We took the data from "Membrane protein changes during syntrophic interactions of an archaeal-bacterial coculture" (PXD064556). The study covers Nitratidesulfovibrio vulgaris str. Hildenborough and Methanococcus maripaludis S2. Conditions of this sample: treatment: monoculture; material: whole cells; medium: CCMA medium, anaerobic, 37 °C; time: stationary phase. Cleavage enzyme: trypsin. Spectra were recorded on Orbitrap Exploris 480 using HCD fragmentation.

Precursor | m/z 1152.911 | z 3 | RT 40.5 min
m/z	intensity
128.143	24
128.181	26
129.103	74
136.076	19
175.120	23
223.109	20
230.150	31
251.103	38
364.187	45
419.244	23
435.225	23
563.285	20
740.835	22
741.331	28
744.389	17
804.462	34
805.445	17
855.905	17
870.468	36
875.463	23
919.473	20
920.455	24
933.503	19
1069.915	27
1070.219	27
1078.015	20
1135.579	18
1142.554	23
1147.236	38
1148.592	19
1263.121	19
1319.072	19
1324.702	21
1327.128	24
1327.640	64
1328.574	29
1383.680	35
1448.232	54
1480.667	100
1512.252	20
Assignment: SYLAQKIEQLETTLETKPMSMDQEKDMIR
Confidence: strong, 90%
Chemical formula: C147H246N38O51S3; Monoisotopic mass: 3455.6986 Da; Matched intensity: 54%; Residues the ladder does not order: S1-Y2, Q9-K17, P18-D22, Q23-D26, M27-I28
Fragment ions: [(136.076, "imm. Y"), (175.120, "y1"), (223.109, "a2"), (230.150, "int(TK)"), (251.103, "b2"), (364.187, "b3"), (419.244, "y3"), (435.225, "b4"), (563.285, "b5"), (740.835, "y12^2"), (741.331, "y12^2 isotope"), (744.389, "b13-H2O^2"), (804.462, "b7"), (919.473, "y7"), (933.503, "b8"), (1147.236, "prec-NH3^3"), (1327.128, "y22^2"), (1327.640, "y22^2 isotope"), (1383.680, "y23^2"), (1480.667, "y12")]